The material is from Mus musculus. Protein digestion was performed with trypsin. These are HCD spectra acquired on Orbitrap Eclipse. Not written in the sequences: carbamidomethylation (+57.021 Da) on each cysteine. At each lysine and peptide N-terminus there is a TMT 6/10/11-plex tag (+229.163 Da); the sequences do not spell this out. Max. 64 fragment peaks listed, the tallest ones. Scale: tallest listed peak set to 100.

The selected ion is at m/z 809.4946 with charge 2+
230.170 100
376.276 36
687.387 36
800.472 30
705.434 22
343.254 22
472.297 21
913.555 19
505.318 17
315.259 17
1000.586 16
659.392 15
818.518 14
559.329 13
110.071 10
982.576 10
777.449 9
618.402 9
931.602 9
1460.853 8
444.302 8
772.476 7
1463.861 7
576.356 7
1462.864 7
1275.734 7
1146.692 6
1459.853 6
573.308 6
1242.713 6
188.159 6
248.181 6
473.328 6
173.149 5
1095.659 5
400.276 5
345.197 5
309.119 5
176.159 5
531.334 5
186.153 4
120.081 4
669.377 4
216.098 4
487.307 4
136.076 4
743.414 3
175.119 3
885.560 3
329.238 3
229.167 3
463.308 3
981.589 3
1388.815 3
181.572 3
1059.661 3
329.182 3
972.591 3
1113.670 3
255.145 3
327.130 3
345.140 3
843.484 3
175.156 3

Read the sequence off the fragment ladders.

The precursor m/z of 809.4946 at charge 2+ translates to a neutral mass of 1616.975 Da.

Stepping through the y ions from the C-terminus, beginning from water plus a proton (19.018):
y1 376.276: +357.258 = K(+229.16)
y2 505.318: +129.042 = E
y3 618.402: +113.084 = L/I
y4 705.434: +87.032 = S
y5 818.518: +113.084 = L/I
y6 931.602: +113.084 = L/I
y7 1059.661: +128.059 = Q
y8 1146.692: +87.031 = S
y9 1275.734: +129.042 = a gap consistent with E
From the end of the y ladder to the whole peptide (MH+): 342.25 = L/I with the terminal +229.16

The b-ion series, read from the N-terminus, with a start of 1.007 (one proton):
b1 343.254: +342.247 = L/I with the terminal +229.16
b2 472.297: +129.043 = a gap consistent with E
b3 559.329: +87.032 = S
b4 687.387: +128.058 = Q
b5 800.472: +113.085 = L/I
b6 913.555: +113.083 = L/I
b7 1000.586: +87.031 = S
b8 1113.670: +113.084 = L/I
b9 1242.713: +129.043 = E
Step from the last b ion to MH+ less water: 357.26 = K(+229.16)

The steps fix L[129.043 Da]SQLLSLEK, where a mass stands for residues that they leave open. Any L could be I.

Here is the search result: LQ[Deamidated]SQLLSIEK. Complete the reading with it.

129.043 = Q[Deamidated] (calculated 129.043)
Total: 1616.975 Da calculated, 1616.975 Da from the precursor.

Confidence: 0.90
Other possibilities: LQ[Deamidated]SQLLSLEK (confidence 0.10)
Assigned peaks (best match): 216.10 [internal SQ] | 230.17 [whole tag] | 315.26 [a1] | 327.13 [internal Q[Deamidated]SQ-H2O] | 329.18 [internal SQL] | 343.25 [b1] | 345.14 [internal Q[Deamidated]SQ] | 376.28 [y1] | 444.30 [a2] | 472.30 [b2] | 487.31 [y2-H2O] | 505.32 [y2] | 531.33 [a3] | 559.33 [b3] | 618.40 [y3] | 659.39 [a4] | 669.38 [b4-H2O] | 687.39 [b4] | 705.43 [y4] | 772.48 [a5] | 800.47 [b5] | 818.52 [y5] | 885.56 [a6] | 913.56 [b6] | 931.60 [y6] | 972.59 [a7] | 982.58 [b7-H2O] | 1000.59 [b7] | 1059.66 [y7] | 1095.66 [b8-H2O] | 1113.67 [b8] | 1146.69 [y8] | 1242.71 [b9] | 1275.73 [y9]